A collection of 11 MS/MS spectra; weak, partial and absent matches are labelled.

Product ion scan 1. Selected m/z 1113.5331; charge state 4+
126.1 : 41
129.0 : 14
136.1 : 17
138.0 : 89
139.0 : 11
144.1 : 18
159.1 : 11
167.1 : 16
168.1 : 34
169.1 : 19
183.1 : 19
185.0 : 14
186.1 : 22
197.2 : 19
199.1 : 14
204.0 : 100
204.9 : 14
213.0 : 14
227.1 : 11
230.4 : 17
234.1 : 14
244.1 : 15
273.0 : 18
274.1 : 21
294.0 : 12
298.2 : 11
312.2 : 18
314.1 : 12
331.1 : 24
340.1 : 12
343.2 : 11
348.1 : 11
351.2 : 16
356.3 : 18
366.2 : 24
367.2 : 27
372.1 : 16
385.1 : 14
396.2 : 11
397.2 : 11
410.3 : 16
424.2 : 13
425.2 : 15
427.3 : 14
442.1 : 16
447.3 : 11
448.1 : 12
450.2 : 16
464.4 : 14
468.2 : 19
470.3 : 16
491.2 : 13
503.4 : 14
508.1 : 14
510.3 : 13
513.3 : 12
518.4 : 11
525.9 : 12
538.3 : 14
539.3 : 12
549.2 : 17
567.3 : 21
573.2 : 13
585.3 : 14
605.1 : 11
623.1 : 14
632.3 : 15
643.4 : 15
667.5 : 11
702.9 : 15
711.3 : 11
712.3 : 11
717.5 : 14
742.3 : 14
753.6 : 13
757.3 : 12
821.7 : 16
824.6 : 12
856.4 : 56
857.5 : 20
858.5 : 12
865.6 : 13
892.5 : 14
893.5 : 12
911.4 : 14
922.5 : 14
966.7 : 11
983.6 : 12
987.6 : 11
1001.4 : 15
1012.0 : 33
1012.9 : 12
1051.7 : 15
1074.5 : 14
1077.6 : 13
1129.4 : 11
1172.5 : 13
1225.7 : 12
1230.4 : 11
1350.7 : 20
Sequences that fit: no reliable match
Precursor neutral mass: 4450.103 Da

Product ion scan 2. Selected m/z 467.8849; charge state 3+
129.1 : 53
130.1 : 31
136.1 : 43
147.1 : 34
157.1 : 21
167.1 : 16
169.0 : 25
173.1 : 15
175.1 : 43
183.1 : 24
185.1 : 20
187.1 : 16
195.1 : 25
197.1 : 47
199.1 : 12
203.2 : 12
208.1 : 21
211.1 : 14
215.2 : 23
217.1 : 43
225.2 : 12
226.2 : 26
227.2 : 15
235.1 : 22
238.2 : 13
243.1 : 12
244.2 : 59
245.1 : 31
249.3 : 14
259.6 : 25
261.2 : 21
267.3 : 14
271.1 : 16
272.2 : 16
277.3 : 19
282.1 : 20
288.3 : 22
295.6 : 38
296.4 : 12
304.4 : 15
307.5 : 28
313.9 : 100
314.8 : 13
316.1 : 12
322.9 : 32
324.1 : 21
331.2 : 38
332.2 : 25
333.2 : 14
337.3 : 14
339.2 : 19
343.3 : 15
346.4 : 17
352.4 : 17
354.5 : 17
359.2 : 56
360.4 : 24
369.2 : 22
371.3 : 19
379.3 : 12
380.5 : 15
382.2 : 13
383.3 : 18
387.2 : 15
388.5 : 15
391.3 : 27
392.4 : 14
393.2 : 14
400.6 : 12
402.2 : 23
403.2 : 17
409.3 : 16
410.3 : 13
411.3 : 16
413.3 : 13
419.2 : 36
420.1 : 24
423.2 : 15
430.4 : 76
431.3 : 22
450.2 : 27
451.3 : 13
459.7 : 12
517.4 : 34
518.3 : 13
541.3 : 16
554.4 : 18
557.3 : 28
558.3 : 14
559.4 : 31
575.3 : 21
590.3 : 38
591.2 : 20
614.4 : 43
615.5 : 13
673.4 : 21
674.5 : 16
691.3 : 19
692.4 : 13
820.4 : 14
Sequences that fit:
* EIGHS(ph)SPPSVSPK (85%)
* none of these (15%)
Mods: phosphorylation on S5; Bonds covered: 8 of 12; Precursor neutral mass: 1400.633 Da
Assignments:
129.1 y1-H2O
147.1 y1
225.2 b2-H2O
226.2 y2-H2O
243.1 b2
244.2 y2
331.2 y3
346.4 b6++
413.3 y4-NH3
430.4 y4
431.3 y4 13C
517.4 y5
518.3 y5 13C
614.4 y6
615.5 y6 13C
691.3 b6

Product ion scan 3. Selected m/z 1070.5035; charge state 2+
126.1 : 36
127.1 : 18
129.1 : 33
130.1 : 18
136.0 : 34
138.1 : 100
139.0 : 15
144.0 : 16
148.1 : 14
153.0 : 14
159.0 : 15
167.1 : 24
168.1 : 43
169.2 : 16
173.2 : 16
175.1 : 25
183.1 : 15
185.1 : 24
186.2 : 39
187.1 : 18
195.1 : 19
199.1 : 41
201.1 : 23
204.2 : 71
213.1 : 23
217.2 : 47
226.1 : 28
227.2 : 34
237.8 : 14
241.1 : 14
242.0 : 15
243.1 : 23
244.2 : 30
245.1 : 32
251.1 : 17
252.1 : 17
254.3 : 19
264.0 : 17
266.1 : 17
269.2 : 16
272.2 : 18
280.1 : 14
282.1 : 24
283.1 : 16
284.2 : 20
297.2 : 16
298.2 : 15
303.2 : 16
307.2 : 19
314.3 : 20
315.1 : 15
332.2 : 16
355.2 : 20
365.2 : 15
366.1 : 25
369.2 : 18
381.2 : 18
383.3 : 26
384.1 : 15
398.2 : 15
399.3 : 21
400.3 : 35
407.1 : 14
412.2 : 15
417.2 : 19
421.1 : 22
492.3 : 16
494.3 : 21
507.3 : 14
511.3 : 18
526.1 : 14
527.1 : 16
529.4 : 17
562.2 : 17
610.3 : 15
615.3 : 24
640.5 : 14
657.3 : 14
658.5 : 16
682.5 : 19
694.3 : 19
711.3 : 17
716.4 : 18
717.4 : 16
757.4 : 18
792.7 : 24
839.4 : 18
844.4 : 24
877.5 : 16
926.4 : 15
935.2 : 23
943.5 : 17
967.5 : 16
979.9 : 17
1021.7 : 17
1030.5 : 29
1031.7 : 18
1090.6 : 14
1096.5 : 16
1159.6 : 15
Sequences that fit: none found
Precursor neutral mass: 2138.992 Da

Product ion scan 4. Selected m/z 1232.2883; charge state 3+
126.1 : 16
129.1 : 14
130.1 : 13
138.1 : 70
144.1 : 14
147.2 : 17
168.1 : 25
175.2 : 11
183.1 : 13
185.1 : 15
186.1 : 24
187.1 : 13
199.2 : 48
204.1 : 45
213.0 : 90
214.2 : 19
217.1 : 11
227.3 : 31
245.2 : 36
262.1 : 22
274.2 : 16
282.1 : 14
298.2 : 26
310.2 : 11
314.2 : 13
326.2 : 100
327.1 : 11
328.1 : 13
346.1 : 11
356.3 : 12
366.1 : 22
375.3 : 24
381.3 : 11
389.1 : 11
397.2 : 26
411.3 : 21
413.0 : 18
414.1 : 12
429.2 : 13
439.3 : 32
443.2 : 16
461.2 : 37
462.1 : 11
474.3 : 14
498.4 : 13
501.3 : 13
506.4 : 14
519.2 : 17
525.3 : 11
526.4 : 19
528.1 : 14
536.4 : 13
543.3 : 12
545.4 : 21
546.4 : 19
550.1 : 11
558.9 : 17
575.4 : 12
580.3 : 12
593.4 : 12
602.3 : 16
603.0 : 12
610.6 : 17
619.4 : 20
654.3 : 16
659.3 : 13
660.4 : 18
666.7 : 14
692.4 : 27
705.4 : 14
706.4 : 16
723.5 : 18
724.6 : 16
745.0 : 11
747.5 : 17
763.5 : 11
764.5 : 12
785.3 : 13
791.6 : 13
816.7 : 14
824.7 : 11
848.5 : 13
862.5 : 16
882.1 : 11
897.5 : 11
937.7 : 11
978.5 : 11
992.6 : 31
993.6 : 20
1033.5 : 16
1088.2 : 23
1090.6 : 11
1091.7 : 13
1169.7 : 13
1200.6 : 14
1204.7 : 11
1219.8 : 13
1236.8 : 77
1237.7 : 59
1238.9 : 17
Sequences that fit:
* LIEGLKS(ph)PDTSLLLPDLLPM(ox)TDPFGSTSDAVIDK (90%)
Mods: phosphorylation on S7 and oxidation on M20; Bonds covered: 13 of 33; Precursor neutral mass: 3693.843 Da
Assignments:
129.1 y1-H2O
147.2 y1
199.2 a2
227.3 b2
245.2 y2-NH3
262.1 y2
356.3 b3
375.3 y3
474.3 y4
498.4 a5
526.4 b5
545.4 y5
660.4 y6
723.5 b7-H3PO4
747.5 y7
848.5 y8
992.6 y10
993.6 y10 13C
1033.5 b9
1236.8 y12 or b12-H3PO4

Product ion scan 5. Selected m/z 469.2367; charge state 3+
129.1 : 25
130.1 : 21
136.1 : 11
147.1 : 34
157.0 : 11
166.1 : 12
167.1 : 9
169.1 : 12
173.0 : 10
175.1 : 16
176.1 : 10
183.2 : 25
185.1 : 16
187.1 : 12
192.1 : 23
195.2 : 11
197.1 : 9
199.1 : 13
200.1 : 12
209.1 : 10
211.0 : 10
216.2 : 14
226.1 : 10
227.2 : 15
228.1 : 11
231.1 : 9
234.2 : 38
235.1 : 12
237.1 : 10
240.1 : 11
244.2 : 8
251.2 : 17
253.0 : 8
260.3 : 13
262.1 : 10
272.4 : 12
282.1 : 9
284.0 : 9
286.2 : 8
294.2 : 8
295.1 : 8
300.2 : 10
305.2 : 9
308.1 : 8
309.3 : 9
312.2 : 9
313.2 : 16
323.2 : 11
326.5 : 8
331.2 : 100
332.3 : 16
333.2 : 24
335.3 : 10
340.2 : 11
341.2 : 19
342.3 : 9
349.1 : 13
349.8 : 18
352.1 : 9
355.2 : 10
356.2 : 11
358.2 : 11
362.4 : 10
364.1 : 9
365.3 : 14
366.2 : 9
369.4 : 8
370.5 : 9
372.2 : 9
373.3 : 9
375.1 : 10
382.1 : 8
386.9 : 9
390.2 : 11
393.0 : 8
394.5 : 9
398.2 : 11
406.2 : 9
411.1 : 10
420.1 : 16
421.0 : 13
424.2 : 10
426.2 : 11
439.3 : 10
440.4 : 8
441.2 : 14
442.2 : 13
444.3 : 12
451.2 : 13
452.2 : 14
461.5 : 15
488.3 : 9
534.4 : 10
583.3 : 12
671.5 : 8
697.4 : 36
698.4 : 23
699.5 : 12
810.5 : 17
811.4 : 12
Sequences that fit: not identified
Precursor neutral mass: 1404.688 Da

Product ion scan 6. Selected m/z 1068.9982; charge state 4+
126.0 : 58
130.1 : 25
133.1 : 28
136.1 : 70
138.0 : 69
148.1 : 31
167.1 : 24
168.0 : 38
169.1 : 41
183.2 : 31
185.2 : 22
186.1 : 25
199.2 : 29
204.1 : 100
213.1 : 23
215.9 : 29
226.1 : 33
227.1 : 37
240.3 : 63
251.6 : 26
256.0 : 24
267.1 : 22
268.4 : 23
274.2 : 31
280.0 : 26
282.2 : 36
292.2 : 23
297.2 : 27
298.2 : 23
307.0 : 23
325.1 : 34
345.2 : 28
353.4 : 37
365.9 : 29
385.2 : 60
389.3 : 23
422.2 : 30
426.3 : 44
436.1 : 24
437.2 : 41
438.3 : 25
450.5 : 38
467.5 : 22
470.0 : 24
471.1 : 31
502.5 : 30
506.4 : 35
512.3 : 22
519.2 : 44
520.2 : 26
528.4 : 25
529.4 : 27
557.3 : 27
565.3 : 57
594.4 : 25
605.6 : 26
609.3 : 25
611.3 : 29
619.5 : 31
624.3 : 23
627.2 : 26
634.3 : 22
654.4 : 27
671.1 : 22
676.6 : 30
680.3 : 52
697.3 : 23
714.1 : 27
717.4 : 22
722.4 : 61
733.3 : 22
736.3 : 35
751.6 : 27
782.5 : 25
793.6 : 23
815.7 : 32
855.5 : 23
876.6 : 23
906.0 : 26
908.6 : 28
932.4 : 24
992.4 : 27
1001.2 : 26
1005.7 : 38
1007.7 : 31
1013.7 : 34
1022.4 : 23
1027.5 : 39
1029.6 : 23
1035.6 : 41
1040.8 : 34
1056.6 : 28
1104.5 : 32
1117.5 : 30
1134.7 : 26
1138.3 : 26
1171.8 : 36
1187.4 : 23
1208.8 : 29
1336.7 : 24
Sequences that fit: not identified
Precursor neutral mass: 4271.964 Da

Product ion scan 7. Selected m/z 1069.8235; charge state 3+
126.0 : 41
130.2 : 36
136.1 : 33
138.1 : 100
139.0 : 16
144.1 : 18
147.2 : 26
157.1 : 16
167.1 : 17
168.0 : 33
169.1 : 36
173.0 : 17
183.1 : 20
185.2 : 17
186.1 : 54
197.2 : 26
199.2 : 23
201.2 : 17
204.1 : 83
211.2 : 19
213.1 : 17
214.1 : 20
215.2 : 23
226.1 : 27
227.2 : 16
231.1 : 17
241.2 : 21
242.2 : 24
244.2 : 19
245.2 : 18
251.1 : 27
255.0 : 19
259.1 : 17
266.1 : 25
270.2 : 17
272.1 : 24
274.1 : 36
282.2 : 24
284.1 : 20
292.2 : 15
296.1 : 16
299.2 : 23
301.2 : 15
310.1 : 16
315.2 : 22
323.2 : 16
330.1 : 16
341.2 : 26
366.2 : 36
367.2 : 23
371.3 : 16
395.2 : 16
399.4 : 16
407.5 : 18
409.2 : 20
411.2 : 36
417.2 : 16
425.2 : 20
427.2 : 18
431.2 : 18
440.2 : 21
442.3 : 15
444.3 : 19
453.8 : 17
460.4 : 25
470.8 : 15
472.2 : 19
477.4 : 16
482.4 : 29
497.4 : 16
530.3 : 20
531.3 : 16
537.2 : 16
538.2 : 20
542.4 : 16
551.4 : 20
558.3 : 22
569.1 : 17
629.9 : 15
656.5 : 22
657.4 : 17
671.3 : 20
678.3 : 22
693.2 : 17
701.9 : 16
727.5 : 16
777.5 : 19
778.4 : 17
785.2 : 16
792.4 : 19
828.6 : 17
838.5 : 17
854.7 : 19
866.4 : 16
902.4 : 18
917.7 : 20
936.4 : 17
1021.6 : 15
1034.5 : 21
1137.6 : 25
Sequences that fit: no reliable match
Precursor neutral mass: 3206.449 Da

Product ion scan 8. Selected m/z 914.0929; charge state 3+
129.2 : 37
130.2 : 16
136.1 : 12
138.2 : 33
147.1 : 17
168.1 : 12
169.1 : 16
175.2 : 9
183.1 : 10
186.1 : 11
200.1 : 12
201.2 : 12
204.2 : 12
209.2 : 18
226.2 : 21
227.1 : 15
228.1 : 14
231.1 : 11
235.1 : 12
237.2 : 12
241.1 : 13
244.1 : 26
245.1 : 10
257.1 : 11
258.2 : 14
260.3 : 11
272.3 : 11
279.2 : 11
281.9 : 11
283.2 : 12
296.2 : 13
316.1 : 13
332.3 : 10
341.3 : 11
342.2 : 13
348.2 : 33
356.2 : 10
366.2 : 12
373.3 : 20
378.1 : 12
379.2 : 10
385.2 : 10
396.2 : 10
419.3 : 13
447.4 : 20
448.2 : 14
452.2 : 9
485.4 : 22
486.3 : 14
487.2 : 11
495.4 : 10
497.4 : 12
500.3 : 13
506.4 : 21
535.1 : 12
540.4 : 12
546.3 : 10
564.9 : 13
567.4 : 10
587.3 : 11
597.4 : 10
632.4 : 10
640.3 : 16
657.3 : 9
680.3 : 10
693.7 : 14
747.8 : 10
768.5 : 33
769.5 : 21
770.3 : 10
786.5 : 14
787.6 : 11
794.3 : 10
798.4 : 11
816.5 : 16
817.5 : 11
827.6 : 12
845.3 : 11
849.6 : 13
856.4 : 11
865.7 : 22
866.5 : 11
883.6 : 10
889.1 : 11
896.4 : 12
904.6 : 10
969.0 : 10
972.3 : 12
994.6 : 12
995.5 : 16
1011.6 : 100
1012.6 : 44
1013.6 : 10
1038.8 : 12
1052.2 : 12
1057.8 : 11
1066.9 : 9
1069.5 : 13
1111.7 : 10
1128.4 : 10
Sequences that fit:
* (ac)-GKLY(ph)EGLGAS(ph)PEGLPRQSPDLPEK (60%)
* (ac)-GKLY(ph)EGLGASPEGLPRQS(ph)PDLPEK (25%)
* GK(ac)LY(ph)EGLGAS(ph)PEGLPRQSPDLPEK (10%)
Precursor neutral mass: 2739.257 Da
Assignments for the leading candidate:
129.2 y1-H2O
147.1 y1
341.3 b3
373.3 y3
506.4 b9++
768.5 y7-NH3 or y21-H3PO4+++
1011.6 b9
1012.6 b9 13C
1069.5 y9

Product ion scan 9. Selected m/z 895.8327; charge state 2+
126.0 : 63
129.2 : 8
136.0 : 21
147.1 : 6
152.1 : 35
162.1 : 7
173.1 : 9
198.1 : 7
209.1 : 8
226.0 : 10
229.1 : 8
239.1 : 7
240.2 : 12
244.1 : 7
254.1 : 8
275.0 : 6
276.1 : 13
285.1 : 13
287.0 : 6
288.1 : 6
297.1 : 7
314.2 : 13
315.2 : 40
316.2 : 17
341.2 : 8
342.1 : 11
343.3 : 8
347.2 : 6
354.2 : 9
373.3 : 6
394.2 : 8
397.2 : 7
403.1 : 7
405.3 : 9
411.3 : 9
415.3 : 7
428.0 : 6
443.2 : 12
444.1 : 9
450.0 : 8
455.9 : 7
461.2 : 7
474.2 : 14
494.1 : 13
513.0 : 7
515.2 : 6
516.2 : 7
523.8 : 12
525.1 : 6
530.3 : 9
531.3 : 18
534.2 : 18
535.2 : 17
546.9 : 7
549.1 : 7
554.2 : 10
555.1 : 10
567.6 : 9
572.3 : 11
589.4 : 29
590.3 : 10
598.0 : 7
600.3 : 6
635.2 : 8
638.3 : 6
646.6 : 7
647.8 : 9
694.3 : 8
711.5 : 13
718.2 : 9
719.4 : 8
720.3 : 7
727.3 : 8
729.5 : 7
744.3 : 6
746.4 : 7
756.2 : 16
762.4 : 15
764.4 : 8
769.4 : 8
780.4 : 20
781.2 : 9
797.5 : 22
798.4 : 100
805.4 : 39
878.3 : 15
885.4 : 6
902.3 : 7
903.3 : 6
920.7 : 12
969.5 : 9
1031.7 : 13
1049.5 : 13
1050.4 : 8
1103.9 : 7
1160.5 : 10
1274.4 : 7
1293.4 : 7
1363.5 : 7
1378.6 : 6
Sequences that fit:
* SGK(ac)NSQEDSEDS(ph)EEK (98%)
Mods: acetylation on K3 and phosphorylation on S12; Bonds covered: 6 of 14; Precursor neutral mass: 1789.651 Da
Assignments:
129.2 y1-H2O
147.1 y1
276.1 y2
287.0 a3
297.1 b3-H2O
315.2 b3
403.1 y7-H3PO4++
405.3 y3
411.3 b4-H2O
474.2 y4-H3PO4
516.2 b5
554.2 y4-H2O
555.1 y4-NH3
572.3 y4
589.4 y5-H3PO4 or y10-H3PO4++
638.3 y10++
718.2 y6-H3PO4
756.2 b7-NH3
805.4 y7-H3PO4
885.4 y7-H2O
1049.5 y9-H3PO4
1050.4 y9-H3PO4 13C
1378.6 y12-H3PO4

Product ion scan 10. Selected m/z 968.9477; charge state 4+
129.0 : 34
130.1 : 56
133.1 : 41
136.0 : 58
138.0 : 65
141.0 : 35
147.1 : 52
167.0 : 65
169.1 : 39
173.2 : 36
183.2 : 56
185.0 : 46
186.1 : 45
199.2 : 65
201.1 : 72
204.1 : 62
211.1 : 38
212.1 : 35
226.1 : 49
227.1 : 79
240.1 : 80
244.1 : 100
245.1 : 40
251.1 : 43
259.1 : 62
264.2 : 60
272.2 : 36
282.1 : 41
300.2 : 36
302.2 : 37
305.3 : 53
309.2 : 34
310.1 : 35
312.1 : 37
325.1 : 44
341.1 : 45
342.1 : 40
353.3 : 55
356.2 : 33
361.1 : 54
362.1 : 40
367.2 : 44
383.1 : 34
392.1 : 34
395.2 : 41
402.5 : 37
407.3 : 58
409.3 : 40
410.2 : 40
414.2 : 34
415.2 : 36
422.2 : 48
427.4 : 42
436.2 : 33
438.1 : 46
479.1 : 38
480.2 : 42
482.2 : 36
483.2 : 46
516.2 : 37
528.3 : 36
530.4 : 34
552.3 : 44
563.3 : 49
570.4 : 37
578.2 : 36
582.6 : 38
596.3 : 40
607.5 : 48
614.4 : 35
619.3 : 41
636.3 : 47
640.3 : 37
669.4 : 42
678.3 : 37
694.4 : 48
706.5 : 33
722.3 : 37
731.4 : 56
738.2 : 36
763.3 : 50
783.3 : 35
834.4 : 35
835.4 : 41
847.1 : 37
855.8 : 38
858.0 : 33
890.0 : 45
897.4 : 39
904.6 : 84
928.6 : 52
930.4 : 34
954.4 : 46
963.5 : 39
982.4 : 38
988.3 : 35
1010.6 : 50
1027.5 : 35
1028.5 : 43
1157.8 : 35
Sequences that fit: no confident match
Precursor neutral mass: 3871.762 Da

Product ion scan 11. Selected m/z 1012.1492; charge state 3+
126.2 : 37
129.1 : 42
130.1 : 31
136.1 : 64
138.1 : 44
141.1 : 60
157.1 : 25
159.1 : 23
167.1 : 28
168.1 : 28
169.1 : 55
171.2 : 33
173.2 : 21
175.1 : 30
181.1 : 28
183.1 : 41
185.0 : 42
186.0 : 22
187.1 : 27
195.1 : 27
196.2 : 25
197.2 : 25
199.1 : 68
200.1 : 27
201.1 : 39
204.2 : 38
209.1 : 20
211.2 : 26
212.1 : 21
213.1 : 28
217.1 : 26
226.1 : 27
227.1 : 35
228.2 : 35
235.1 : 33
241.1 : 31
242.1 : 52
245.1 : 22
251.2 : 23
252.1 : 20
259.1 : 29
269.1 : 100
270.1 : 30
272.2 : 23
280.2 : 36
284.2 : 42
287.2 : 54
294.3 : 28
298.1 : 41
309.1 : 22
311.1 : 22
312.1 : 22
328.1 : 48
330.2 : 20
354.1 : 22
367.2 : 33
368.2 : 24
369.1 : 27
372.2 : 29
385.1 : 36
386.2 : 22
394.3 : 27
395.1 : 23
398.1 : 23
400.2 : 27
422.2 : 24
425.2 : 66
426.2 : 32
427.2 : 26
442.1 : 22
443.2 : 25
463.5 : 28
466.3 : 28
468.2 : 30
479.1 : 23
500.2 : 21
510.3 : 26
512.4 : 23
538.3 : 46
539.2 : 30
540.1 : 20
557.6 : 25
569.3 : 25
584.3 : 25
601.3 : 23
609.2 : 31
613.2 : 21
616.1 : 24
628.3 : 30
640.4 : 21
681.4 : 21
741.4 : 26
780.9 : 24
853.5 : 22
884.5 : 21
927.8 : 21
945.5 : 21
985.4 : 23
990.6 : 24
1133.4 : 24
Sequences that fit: not identified
Precursor neutral mass: 3033.426 Da

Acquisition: Sample source (organism): Mus musculus. Spectra from Orbitrap Fusion Lumos. Expect fragment mass errors of up to 0.5 m/z.